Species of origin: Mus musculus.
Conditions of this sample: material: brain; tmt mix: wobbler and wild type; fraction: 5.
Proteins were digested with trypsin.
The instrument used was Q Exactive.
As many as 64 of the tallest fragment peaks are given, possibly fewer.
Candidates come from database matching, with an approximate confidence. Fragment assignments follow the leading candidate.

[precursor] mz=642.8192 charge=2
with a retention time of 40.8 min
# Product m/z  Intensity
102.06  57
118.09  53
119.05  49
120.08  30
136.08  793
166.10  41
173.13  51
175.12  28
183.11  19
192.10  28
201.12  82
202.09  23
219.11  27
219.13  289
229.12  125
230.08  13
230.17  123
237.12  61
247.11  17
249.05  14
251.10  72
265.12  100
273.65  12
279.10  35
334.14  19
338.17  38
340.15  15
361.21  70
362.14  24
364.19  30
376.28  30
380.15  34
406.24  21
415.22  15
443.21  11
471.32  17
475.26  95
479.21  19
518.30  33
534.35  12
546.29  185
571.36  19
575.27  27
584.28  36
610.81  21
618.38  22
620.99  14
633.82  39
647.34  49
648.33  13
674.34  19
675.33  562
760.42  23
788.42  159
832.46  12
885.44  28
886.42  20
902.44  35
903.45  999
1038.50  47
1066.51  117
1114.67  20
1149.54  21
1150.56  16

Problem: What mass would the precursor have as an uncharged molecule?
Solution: Evaluating 2 × (m/z − 1.00728) gives 1283.624 Da.

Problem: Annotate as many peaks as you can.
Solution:
mz,ion
102.06,imm(E)
118.09,y1
136.08,imm(Y)
201.12,y2-H2O
219.13,y2
229.12,int. LD
230.17,cleaved tag
237.12,int. YT-CO
247.11,int. YT-H2O
251.10,int. DY-CO
265.12,int. YT
279.10,int. DY
361.21,b1
362.14,int. DYT-H2O
364.19,y3-H2O
380.15,int. DYT
475.26,b2
479.21,y4-H2O
518.30,a3
546.29,b3
633.82,p-H2O(2+)
647.34,a4
675.33,b4
760.42,a5
788.42,b5
885.44,b6-H2O
886.42,b6-NH3
903.45,b6
1066.51,b7
1149.54,b8-H2O

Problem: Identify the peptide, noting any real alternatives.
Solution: {"(tmt)-MNAELDYTV": "99%"}

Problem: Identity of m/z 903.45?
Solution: m/z 903.45 is assigned as b6, that is, the first 6 residues (MNAELD), charge 1+.